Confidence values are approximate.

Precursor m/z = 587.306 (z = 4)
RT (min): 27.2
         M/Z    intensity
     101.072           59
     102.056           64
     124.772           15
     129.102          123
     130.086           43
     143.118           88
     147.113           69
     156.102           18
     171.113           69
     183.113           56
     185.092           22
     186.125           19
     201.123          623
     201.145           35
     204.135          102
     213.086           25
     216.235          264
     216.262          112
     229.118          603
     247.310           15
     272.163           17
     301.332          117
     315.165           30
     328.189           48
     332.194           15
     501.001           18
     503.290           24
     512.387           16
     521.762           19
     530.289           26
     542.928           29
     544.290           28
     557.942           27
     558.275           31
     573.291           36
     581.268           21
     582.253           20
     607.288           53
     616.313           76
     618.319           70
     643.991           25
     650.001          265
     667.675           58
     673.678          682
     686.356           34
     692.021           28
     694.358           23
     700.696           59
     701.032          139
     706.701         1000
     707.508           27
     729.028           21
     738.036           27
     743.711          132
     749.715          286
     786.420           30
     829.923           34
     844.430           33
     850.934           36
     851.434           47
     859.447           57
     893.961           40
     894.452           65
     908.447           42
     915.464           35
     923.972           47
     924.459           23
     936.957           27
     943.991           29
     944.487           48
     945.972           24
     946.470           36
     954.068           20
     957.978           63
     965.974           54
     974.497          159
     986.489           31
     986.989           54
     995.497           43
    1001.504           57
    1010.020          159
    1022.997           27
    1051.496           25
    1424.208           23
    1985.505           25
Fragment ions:
  147.113 y1 +K
  204.135 y2 +G
  332.194 y3 +Q
  530.289 y14^3
  859.447 y15^2 +E
  923.972 y16^2 +E
  616.313 y16^3
  974.497 y17^2 +T
  650.001 y17^3
  1010.020 y18^2 +A
  673.678 y18^3
  706.701 y19^3 +V
  749.715 y20^3 +E
  229.118 b2 +VE
  328.189 b3 +V
  943.991 b17^2
  129.102 y1-H2O
  130.086 y1-NH3
  186.125 y2-H2O
  315.165 y3-NH3
  686.356 y12-NH3^2
  786.420 y14-NH3^2
  850.934 y15-NH3^2
  915.464 y16-NH3^2
  965.974 y17-NH3^2
  1001.504 y18-NH3^2
  201.123 a2
  143.118 internal VA-CO
  171.113 internal VA
  272.163 internal VAT
  101.072 imm. Q
  102.056 imm. E
  851.434 y15-NH3^2 13C
  944.487 b17^2 13C
Best candidate: VEVATEETVRAQRTSTQQQGK
Estimated confidence: 0.99
PTMs: none | Monoisotopic mass: 2345.1935 Da | Share of listed intensity explained: 69% | Source protein: Erythrocyte membrane protein band 4.1 like 1 (Epb41l1, E9PV14) | Protein positions: 611-631 | Measured neutral mass: 2345.195 Da | Order taken from the database: T8-Q17

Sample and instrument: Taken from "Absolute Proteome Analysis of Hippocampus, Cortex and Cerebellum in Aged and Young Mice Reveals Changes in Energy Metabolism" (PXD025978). The origin of the sample is Mus musculus. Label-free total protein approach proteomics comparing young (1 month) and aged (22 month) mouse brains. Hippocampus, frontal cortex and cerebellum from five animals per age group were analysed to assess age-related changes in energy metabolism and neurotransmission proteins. The peptides result from digestion with trypsin. Acquired on Q Exactive HF with HCD.